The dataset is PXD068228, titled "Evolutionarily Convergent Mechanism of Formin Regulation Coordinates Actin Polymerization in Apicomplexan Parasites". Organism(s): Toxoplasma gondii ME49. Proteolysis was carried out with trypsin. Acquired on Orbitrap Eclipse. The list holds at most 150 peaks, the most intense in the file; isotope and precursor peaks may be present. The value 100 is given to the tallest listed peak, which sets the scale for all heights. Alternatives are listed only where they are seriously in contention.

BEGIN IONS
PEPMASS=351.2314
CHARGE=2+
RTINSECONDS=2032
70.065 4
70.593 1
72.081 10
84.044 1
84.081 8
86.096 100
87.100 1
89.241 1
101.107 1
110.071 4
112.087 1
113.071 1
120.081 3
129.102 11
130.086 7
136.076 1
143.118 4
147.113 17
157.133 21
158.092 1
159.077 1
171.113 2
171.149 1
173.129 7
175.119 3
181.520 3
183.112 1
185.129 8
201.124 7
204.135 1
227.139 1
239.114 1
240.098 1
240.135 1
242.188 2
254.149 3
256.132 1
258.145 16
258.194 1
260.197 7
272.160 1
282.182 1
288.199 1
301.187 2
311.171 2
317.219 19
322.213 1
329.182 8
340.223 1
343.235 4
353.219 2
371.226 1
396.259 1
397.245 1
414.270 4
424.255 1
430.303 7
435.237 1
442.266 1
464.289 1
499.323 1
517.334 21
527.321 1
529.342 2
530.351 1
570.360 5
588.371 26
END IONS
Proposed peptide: LASLLGK - toss-up; else LASLGLK - toss-up
The order of two neighbouring residues is in doubt.
Measured neutral mass: 700.448 Da
Peaks accounted for, assuming the first:
- imm K-NH3, 84.081
- imm L/I, 86.096
- imm L/I M+1, 87.100
- imm K, 101.107
- y1-H2O+, 129.102
- y1-NH3+, 130.086
- internal-LG-CO, 143.118
- y1+, 147.113
- a2+, 157.133
- internal-AS, 159.077
- internal-LG, 171.113
- internal-SL-CO, 173.129
- internal-SL-H2O, 183.112
- b2+, 185.129
- internal-SL, 201.124
- y2+, 204.135
- b3-H2O+, 254.149
- b3+, 272.160
- y3+, 317.219
- internal-SLLG, 371.226
- y4+, 430.303
- y5-H2O+, 499.323
- y5+, 517.334
- y6-H2O+, 570.360
- y6+, 588.371